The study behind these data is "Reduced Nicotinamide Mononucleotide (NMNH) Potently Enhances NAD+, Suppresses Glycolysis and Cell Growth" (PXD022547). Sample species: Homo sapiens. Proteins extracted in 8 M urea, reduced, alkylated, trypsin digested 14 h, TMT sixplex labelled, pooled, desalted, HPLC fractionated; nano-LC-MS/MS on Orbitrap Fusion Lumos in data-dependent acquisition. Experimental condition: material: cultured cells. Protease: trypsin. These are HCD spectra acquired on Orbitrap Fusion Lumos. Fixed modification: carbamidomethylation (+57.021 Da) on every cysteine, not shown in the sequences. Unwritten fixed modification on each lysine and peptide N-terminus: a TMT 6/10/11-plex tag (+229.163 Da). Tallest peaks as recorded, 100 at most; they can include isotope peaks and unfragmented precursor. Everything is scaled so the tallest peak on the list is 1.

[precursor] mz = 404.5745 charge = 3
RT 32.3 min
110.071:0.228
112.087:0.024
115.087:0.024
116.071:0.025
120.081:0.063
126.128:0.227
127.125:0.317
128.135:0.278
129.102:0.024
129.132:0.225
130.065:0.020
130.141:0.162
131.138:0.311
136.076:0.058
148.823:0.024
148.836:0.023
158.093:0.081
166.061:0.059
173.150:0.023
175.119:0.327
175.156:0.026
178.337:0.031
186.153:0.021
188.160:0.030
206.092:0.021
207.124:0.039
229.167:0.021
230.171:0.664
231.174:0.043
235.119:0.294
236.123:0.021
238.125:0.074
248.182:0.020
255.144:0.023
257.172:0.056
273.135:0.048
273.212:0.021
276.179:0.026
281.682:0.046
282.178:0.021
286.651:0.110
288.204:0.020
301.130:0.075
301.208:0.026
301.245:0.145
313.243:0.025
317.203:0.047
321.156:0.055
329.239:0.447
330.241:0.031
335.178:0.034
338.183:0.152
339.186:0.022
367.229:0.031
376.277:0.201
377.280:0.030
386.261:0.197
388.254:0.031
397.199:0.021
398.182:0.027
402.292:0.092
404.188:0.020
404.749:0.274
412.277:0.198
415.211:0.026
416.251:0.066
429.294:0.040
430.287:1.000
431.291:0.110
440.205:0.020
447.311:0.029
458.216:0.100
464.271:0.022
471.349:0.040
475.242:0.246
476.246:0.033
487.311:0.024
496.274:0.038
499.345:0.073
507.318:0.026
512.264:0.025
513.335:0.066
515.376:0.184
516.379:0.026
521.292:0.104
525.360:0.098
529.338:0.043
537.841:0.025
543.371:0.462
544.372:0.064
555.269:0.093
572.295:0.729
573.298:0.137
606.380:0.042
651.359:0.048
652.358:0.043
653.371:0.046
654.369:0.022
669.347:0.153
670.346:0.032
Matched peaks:
  175.119 y_1 +R
  338.183 y_2 +Y
  475.242 y_3 +H
  238.125 y_3++
  572.295 y_4 +P
  286.651 y_4++
  669.347 y_5 +P
  335.178 y_5++
  329.239 b_1 +V
  430.287 b_2 +T
  543.371 b_3 +L
  158.093 y_1-NH3
  321.156 y_2-NH3
  458.216 y_3-NH3
  555.269 y_4-NH3
  412.277 b_2-H2O
  525.360 b_3-H2O
  301.245 a_1
  402.292 a_2
  515.376 a_3
  207.124 int PH-CO
  235.119 int PH
  273.135 int HY-CO
  301.130 int HY
  398.182 int PHY
  110.071 imm(H)
  112.087 imm(R-NH3)
  136.076 imm(Y)
  230.171 cleaved tag
  126.128 reporter ion
  127.125 reporter ion
  128.135 reporter ion
  129.132 reporter ion
  130.141 reporter ion
  131.138 reporter ion
  231.174 cleaved tag iso1
  236.123 int PH iso1
  330.241 b_1 iso1
  339.186 y_2 iso1
  431.291 b_2 iso1
  476.246 y_3 iso1
  516.379 a_3 iso1
  544.372 b_3 iso1
  573.298 y_4 iso1
  670.346 y_5 iso1
Ranked matches:
  VTLPPHYR, almost certain
Molecular formula: C54[13C]4H91N14[15N]O13
Calculated mass: 1210.7025 Da
Mass error: -0.7 ppm
Share of listed intensity explained: 77%
Bonds covered: 7 of 7
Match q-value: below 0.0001
Source protein: Large ribosomal subunit protein uL24m (MRPL24, Q96A35)
Organism: Homo sapiens
Neutral mass: 1210.702 Da
Residues whose order the peaks leave open: none